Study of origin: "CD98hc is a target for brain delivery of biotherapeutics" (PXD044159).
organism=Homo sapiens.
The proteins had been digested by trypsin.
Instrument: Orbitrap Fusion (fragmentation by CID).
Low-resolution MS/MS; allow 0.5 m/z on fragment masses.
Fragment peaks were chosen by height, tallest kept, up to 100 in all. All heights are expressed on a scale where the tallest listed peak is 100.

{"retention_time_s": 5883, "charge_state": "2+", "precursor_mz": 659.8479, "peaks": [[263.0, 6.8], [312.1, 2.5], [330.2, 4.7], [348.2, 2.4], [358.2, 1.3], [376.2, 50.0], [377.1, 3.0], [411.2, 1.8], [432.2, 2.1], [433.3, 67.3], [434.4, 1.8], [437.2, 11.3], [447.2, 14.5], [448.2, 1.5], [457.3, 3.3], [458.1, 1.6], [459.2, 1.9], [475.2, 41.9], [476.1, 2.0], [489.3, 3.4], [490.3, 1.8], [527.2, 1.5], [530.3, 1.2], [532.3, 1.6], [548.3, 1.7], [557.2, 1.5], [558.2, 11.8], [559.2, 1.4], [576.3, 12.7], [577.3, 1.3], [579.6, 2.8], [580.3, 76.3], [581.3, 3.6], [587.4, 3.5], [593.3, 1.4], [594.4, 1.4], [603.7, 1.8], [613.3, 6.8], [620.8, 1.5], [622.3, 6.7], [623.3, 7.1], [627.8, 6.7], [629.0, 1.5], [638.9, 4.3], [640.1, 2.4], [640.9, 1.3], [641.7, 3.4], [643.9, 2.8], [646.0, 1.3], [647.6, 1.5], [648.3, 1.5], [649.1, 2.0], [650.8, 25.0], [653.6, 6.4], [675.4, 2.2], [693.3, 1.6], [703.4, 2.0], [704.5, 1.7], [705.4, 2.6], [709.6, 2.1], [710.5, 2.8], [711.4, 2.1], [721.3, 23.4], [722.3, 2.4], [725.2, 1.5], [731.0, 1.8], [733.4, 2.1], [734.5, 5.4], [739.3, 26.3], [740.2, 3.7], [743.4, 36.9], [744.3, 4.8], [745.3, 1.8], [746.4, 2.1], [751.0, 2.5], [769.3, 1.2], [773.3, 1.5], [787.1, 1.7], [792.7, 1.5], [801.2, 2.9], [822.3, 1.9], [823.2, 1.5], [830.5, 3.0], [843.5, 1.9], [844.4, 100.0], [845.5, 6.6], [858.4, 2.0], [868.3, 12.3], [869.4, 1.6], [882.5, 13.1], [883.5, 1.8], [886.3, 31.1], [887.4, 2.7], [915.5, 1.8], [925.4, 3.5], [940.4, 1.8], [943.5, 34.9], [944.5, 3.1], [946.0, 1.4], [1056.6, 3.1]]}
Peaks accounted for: y2 (433.3), y3 (580.3), y4 (743.4), y5 (844.4), y6 (943.5), y7 (1056.6), b2 (263.0), b4 (475.2), b5 (576.3), b6 (739.3), b7 (886.3), b5-H2O (558.2), b6-H2O (721.3), b7-H2O (868.3), a3 (348.2), a4 (447.2), y1 or b3 (376.2), p-H2O++ (650.8), y2 iso1 (434.4), b4 iso1 (476.1), b5-H2O iso1 (559.2), b5 iso1 (577.3), y3 iso1 (581.3), b6-H2O iso1 (722.3), b6 iso1 (740.2), y4 iso1 (744.3), y5 iso1 (845.5), b7-H2O iso1 (869.4), b7 iso1 (887.4), y6 iso1 (944.5)
Best match: M(+15.99)DLVTYFGK(+229.16)
How sure: very strong
Modifications: oxidation on M1 and a TMT 6/10/11-plex tag on K9; Chemical formula: C58[13C]4H96N11[15N]O17S; Precursor error: -2.2 ppm; Backbone bonds with an ion: 6 of 8; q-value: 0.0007; Protein's organism: Homo sapiens; Precursor neutral mass: 1317.681 Da